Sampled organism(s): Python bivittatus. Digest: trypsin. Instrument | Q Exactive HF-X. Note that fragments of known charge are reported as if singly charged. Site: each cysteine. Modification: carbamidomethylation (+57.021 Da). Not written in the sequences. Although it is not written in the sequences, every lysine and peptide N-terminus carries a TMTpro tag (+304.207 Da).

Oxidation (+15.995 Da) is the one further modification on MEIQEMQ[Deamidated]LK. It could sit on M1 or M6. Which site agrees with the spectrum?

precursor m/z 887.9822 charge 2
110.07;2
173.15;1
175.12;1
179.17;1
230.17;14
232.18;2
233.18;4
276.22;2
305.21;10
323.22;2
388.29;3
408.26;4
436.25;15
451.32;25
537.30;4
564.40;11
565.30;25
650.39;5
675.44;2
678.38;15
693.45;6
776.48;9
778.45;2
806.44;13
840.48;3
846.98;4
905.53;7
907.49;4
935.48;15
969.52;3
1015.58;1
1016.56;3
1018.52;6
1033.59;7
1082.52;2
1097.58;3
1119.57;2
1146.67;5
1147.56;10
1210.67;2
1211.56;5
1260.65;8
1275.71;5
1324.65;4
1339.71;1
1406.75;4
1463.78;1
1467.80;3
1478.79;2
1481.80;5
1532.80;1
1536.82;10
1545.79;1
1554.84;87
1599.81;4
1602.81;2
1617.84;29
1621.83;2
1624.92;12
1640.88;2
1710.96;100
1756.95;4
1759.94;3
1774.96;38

With the modification on M6 there is a fit to b2 at 565.30, b3 at 678.38 and b5 at 935.48; with it on M1 there is not. Assigned site M6: MEIQEM[Oxidation]Q[Deamidated]LK.

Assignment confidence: very likely
Alternative assignments: MELQEM[Oxidation]Q[Deamidated]LK [long shot]
Peaks accounted for (best match):
* 451.32 = y1
* 564.40 = y2
* 693.45 = y3
* 840.48 = y4
* 969.52 = y5
* 1097.58 = y6
* 1210.67 = y7
* 1339.71 = y8
* 436.25 = b1
* 565.30 = b2
* 678.38 = b3
* 806.44 = b4
* 935.48 = b5
* 1082.52 = b6
* 1211.56 = b7
* 1324.65 = b8
* 675.44 = y3-H2O
* 776.48 = y4-CH4SO
* 905.53 = y5-CH4SO
* 1033.59 = y6-CH4SO
* 1146.67 = y7-CH4SO
* 1275.71 = y8-CH4SO
* 1018.52 = b6-CH4SO
* 1147.56 = b7-CH4SO
* 1260.65 = b8-CH4SO
* 408.26 = a1
* 537.30 = a2
* 650.39 = a3
* 778.45 = a4
* 907.49 = a5
* 1774.96 = p
* 305.21 = tag ion